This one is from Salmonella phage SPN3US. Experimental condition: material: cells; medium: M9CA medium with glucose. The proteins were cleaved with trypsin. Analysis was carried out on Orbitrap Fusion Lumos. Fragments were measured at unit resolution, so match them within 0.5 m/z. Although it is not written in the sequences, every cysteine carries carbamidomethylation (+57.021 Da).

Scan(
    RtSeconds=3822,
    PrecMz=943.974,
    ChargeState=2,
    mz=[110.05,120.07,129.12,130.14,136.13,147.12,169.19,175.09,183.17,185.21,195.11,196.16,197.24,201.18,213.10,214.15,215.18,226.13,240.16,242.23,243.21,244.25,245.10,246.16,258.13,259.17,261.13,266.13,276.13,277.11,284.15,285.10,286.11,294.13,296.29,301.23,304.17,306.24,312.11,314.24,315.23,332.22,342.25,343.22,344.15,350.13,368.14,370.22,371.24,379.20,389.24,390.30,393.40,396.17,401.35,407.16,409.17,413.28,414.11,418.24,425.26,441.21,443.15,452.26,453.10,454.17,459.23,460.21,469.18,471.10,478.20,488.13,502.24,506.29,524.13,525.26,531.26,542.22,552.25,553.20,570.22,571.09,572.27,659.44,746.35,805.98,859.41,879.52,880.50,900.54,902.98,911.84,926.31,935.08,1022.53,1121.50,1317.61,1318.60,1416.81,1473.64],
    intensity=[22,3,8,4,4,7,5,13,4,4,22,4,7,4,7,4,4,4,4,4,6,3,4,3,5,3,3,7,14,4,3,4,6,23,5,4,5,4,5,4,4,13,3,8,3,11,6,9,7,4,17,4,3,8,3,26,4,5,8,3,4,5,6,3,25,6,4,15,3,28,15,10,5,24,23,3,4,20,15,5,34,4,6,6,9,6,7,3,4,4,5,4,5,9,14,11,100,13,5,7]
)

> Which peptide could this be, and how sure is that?
EM(ox)HGVPVVYLSQLNER - 0.99

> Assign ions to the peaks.
110.05 → immonium H
136.13 → immonium Y
175.09 → y1
286.11 → y2-H2O
304.17 → y2
396.17 → b3-H2O
414.11 → b3
418.24 → y3
443.15 → a4
453.10 → b4-H2O
454.17 → b4-H2O M+1
471.10 → b4
531.26 → y4
542.22 → a5
552.25 → b5-H2O
570.22 → b5
571.09 → b5 M+1
746.35 → y6
805.98 → y14²⁺
859.41 → y7
879.52 → y15²⁺
935.08 → precursor-H2O²⁺
1022.53 → y8
1121.50 → y9
1317.61 → y11
1318.60 → y11 M+1
1416.81 → y12

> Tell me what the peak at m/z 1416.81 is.
That peak, m/z 1416.81, is y12: the last 12 residues (VPVVYLSQLNER), charge 1+.

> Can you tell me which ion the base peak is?
Peak m/z 1317.61 -> y11: the last 11 residues (PVVYLSQLNER), charge 1+.

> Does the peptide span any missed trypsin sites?
No, none.